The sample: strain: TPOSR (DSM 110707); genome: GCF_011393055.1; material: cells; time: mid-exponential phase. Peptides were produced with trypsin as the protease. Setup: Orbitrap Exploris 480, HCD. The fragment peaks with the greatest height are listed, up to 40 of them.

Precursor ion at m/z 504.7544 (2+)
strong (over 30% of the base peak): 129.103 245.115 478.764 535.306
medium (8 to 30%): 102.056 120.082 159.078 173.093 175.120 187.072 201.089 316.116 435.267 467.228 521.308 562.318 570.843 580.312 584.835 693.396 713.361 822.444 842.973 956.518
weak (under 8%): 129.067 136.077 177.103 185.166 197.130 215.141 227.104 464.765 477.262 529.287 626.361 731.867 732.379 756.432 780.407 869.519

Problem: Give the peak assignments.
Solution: 175.120 [y1], 467.228 [y3], 580.312 [y4], 693.396 [y5], 822.444 [y6], 187.072 [b2], 316.116 [b3], 159.078 [a2], 102.056 [imm. E], 136.077 [imm. Y]

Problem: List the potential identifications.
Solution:
1. GEEIIYER (99%)

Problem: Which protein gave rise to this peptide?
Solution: CTP synthase (pyrG, A0A1M6KBS1, Desulfofundulus thermosubterraneus), residues 451 to 458.